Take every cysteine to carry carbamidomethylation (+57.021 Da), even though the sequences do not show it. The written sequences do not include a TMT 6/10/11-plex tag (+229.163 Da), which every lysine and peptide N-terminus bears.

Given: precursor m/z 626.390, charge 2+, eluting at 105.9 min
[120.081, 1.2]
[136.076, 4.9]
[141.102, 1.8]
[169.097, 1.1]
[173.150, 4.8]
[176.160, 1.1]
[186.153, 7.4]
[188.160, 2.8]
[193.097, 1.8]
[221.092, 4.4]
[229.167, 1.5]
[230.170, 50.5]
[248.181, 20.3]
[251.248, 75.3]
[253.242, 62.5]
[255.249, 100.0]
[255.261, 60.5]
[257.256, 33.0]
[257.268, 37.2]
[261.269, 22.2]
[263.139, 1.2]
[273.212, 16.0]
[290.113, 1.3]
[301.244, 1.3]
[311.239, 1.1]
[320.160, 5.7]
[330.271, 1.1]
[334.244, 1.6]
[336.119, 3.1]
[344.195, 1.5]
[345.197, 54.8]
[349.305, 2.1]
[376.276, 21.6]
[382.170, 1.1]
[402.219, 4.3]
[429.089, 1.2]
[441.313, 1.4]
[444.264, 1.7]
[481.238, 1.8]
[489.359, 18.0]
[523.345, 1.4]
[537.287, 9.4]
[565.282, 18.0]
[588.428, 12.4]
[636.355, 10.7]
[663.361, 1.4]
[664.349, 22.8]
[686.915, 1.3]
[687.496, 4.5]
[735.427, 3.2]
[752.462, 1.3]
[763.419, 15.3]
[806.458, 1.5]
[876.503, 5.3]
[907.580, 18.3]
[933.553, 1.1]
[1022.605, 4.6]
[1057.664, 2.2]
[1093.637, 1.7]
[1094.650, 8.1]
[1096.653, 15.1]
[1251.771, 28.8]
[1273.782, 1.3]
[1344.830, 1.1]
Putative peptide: N[Deamidated]GYVVLK (confidence 99%)
Elemental formula: C53[13C]8H100N10[15N]2O15; Monoisotopic mass: 1250.7640 Da; Intensity explained: 37%; Cleavages seen: 6 of 6; Protein match: Eukaryotic translation initiation factor 5A (A0A3Q2D3X4); Position in protein: 29-35; Observed mass: 1250.765 Da; Order not shown by the fragments: none
Assignments: b1+ at 345.197, whole tag at 230.170, precursor+ at 1251.771, b4+ at 664.349, y1+ at 376.276, y6+ at 907.580, y2+ at 489.359, b3+ at 565.282, b5+ at 763.419, y3+ at 588.428, a4+ at 636.355, a3+ at 537.287, internal-GYV at 320.160, b6+ at 876.503, Imm-Y at 136.076, y4+ at 687.496, b2+ at 402.219, a5+ at 735.427

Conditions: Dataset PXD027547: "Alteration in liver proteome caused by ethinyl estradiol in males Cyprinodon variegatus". This sample is of Cyprinodon variegatus origin. Sample conditions: run type: fraction series; material: liver; sex: male; TMT mix: 5 ethinyl estradiol 100 ng/L pools and 5 solvent control (DMSO) pools; time: 7 days exposure. Cleavage enzyme: trypsin. The experiment used LTQ Orbitrap Elite as its mass spectrometer.